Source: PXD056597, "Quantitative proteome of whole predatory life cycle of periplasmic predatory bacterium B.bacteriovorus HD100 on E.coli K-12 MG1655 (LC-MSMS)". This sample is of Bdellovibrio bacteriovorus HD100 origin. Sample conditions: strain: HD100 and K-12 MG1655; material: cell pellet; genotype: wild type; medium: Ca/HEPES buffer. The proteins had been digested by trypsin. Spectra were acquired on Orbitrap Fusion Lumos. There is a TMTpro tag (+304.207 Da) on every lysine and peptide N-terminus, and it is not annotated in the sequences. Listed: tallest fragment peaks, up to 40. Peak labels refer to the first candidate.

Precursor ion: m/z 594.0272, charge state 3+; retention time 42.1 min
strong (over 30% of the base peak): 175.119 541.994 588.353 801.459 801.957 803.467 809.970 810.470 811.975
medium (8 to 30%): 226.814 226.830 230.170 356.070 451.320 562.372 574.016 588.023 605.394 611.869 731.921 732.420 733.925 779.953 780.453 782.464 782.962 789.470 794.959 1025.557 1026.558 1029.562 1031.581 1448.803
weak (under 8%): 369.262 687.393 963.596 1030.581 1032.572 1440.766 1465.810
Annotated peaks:
- y1 +R, 175.119
- y5, 687.393
- b1^2+ +K, 369.262
- b5^2+, 611.869
- y8-H2O, 1025.557
- p-H2O^3+, 588.023
- p-NH3^3+, 588.353
Candidate sequences: {"KLNEELNRR": "firm, 99%"}
Mods: only the fixed ones; Monoisotopic mass: 1779.0612 Da; Intensity explained: 21%; Backbone bonds with an ion: 4 of 8; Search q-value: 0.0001; Taxon: Bdellovibrio bacteriovorus; Order taken from the database: L2-E4, L6-R8